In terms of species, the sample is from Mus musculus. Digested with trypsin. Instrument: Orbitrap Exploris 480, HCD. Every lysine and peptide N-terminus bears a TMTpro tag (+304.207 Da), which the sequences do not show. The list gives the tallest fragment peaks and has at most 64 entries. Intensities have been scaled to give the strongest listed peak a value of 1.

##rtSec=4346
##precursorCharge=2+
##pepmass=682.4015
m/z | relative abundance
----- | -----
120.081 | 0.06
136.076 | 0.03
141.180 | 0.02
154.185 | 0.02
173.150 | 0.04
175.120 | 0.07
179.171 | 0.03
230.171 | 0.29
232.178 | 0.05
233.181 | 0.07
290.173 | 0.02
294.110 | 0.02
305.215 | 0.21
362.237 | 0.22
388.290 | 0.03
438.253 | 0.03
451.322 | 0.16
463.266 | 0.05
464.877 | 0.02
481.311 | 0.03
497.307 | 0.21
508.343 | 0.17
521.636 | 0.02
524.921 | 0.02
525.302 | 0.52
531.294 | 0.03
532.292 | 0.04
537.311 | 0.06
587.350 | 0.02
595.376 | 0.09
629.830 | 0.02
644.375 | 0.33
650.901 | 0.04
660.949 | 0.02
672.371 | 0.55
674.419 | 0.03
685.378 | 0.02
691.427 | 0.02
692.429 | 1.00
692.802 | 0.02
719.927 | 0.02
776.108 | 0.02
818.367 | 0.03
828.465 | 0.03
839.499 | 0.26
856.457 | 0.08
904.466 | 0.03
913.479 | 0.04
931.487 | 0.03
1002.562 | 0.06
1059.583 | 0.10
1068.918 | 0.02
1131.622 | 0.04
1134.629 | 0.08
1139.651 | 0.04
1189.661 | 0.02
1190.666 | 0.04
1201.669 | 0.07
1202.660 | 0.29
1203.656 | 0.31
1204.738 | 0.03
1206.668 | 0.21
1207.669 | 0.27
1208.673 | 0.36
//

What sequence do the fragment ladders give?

A neutral mass of 1362.788 Da follows from the precursor at m/z 682.4015 with charge 2+.

We read the y series from the C-terminus, starting from water plus a proton (19.018):
y1 451.322: +432.304 = K(+304.21)
y2 508.343: +57.021 = G
y3 595.376: +87.033 = S
y4 692.429: +97.053 = P
y5 839.499: +147.070 = F
y6 1002.562: +163.063 = Y
MH+ exceeds the last y ion by 361.23, corresponding to G with the terminal +304.21

Beginning at a proton (1.007), read the b ions from the N-terminus:
b1 362.237: +361.230 = G with the terminal +304.21
b2 525.302: +163.065 = Y
b3 672.371: +147.069 = F
b5 856.457: +184.086 = tentatively P + S, order unknown
b6 913.479: +57.022 = G
Last b ion to whole peptide (MH+, less water): 432.31 = K(+304.21)

Peptide match GYFPSGK; calc. mass 1362.779 Da.

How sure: almost certain, 99%
Fragment annotation: 120.081 imm(F) | 136.076 imm(Y) | 305.215 whole tag | 362.237 b1 | 451.322 y1 | 497.307 a2 | 508.343 y2 | 525.302 b2 | 595.376 y3 | 644.375 a3 | 672.371 b3 | 674.419 y4-18 | 692.429 y4 | 828.465 a5 | 839.499 y5 | 856.457 b5 | 913.479 b6 | 1002.562 y6